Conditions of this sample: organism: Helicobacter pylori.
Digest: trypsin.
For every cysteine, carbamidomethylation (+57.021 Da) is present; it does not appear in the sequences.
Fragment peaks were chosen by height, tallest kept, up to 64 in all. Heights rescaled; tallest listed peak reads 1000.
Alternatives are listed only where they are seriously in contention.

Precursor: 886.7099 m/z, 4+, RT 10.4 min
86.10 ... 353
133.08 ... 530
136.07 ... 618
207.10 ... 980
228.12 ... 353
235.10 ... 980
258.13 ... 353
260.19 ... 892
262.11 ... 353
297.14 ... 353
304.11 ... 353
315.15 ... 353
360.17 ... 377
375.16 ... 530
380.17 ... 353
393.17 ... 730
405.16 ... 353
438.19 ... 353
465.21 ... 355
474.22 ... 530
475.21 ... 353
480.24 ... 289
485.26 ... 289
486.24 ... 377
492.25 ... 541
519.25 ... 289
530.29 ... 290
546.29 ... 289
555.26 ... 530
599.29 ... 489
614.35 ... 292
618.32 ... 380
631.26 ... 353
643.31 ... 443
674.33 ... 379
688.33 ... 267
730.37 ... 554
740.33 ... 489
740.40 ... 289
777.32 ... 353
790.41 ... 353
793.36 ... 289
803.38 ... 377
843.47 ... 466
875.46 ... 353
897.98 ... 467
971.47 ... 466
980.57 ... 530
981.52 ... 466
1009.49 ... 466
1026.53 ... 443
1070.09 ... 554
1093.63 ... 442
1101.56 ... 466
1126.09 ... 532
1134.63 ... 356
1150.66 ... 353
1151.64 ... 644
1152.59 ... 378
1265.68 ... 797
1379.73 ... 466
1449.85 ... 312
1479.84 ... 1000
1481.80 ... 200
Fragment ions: 981.52 is y9 | 1151.64 is y11 | 1265.68 is y12 | 1479.84 is y14 | 740.40 is y14++ | 393.17 is b4 | 492.25 is b5 | 1009.49 is b10 | 1134.63 is y11-NH3 | 86.10 is imm. L/I
Leading candidate: AYASVITTSDVAVQSGSLSNLTLNGIHLGDIADIK
Assignment confidence: weak
Other contenders: nothing close